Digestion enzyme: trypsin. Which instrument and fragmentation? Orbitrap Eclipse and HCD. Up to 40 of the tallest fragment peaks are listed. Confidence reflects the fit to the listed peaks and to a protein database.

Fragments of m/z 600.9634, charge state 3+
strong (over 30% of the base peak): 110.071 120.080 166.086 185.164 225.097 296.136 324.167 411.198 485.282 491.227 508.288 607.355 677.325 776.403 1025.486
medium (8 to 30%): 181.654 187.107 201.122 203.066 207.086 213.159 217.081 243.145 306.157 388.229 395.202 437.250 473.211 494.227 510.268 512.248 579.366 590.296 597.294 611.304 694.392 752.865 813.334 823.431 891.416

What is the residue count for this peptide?
17 residues long.

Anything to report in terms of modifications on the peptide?
Negative.

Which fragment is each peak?
y(1) = 166.09 | y(4) = 491.23 | y(5) = 590.30 | y(6) = 677.33 | y(7) = 776.40 | y(8) = 891.42 | b(2) = 213.16 | b(4) = 437.25 | b(5) = 508.29 | b(6) = 607.36 | b(7) = 694.39 | b(8) = 823.43 | b(10) = 1025.49 | y(4)-H2O = 473.21 | b(12)-H2O 2+ = 597.29 | a(2) = 185.16 | internal VS = 187.11 | internal LS = 201.12 | internal SD = 203.07 | internal SH-H2O = 207.09 | internal SE = 217.08 | internal SH = 225.10 | internal SHA = 296.14 | internal SVH-H2O = 306.16 | internal SVH = 324.17 | internal SHAV = 395.20 | internal SVHS = 411.20 | immonium H = 110.07 | immonium F = 120.08

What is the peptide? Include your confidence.
- VLSHAVSESDVSVHSTF (secure)

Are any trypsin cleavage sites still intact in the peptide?
None.

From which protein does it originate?
Glutamate decarboxylase 1 (GAD1, Q42521), residues 2 to 18 (not unique: other genes encoding it, 1).

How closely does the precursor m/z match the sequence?
The error is -0.3 ppm, given a calculated m/z of 600.9636.

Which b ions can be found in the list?
b2, b4, b5, b6, b7, b8 and b10.